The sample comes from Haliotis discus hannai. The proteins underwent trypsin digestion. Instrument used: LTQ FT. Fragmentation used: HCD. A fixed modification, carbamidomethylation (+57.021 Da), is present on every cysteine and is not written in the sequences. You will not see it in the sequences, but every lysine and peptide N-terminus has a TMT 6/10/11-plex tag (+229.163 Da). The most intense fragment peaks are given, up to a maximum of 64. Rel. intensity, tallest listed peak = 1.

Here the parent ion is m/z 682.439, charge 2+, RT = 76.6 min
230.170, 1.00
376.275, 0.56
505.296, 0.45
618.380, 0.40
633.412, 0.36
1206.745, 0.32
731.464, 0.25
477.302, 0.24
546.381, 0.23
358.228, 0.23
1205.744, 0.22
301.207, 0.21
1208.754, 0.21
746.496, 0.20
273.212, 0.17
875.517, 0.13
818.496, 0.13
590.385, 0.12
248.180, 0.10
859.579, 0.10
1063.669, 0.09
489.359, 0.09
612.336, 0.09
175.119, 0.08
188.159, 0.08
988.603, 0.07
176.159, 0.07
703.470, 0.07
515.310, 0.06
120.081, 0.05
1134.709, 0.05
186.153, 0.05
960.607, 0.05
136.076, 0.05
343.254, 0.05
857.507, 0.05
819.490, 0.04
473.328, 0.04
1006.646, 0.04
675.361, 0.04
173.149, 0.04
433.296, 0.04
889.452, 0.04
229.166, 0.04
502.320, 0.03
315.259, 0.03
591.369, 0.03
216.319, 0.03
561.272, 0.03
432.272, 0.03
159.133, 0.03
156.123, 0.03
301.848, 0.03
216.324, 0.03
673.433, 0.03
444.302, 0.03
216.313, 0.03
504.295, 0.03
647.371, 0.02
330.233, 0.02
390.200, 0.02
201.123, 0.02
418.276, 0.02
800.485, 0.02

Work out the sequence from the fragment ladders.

From precursor m/z 682.439 and charge 2+, the neutral mass comes to 1362.863 Da.

Stepping through the y ions from the C-terminus, beginning from water plus a proton (19.018):
y1 376.275: +357.257 = K(+229.16)
y2 489.359: +113.084 = L/I
y3 546.381: +57.022 = G
y4 633.412: +87.031 = S
y5 746.496: +113.084 = L/I
y6 859.579: +113.083 = L/I
y7 1006.646: +147.067 = F
y8 1063.669: +57.023 = G
Final y -> MH+: 300.20 = A with the terminal +229.16

b ladder (N-terminus first), start = proton (1.007):
b1 301.207: +300.200 = A with the terminal +229.16
b2 358.228: +57.021 = G
b3 505.296: +147.068 = F
b4 618.380: +113.084 = L/I
b5 731.464: +113.084 = L/I
b6 818.496: +87.032 = S
b7 875.517: +57.021 = G
b8 988.603: +113.086 = L/I
From the last b ion up to MH+ less water: 357.26 = K(+229.16)

It matches AGFLLSGIK, which is 1362.864 Da by calculation. The masses do not tell L from I, so that choice is not read from the ladders.

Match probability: 99%
Fragment ions: 230.170 (cleaved tag); 376.275 (y1+); 505.296 (b3+); 618.380 (b4+); 633.412 (y4+); 731.464 (b5+); 477.302 (a3+); 546.381 (y3+); 358.228 (b2+); 301.207 (b1+); 746.496 (y5+); 273.212 (a1+); 875.517 (b7+); 818.496 (b6+); 590.385 (a4+); 859.579 (y6+); 1063.669 (y8+); 489.359 (y2+); 988.603 (b8+); 703.470 (a5+); 120.081 (imm(F)); 960.607 (a8+); 857.507 (b7-H2O+); 1006.646 (y7+); 673.433 (prec-H2O++); 330.233 (a2+); 201.123 (internal-LS); 800.485 (b6-H2O+)